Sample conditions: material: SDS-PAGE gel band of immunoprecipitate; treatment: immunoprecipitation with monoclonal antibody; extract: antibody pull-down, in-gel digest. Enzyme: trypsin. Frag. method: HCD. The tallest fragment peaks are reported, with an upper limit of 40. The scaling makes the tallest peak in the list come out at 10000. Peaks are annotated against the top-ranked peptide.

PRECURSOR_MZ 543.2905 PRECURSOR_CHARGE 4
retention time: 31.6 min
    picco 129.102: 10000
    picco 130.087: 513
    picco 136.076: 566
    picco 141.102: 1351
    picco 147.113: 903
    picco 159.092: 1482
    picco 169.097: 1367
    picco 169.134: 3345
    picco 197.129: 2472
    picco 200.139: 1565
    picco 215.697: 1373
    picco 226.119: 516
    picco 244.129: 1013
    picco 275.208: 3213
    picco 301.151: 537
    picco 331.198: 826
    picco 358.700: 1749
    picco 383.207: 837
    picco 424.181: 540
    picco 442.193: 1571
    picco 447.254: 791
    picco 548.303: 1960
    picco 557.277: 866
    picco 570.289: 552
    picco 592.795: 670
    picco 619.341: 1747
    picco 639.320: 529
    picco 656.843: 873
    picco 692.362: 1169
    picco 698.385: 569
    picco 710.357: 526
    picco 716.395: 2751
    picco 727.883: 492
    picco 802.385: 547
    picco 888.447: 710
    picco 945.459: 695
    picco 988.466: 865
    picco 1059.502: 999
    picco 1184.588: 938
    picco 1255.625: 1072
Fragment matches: y1-H2O 129.102, y1-NH3 130.087, imm(Y) 136.076, y1 147.113, imm(W) 159.092, b2 200.139, y2 275.208, internal GN[Deamidated]K 301.151, y7++ 358.700, internal PVW 383.207, internal PATGN[Deamidated] 442.193, y4 447.254, y5 548.303, internal PATGN[Deamidated]K 570.289, y6 619.341, b12++ 656.843, b13++ 692.362, y7-H2O 698.385, y7 716.395, b14++ 727.883
Top candidate: AKPVWYAGRDPAAAPATGN[Deamidated]KK [strong, 90%]
PTMs: deamidation on N19
Precursor error: -0.1 ppm
Share of listed intensity explained: 61%
Bond coverage: 9 of 20
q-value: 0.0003
Taxon: Homo sapiens
Measured neutral mass: 2169.133 Da
Order taken from the database: A1-K2, P3-A12, G18-N19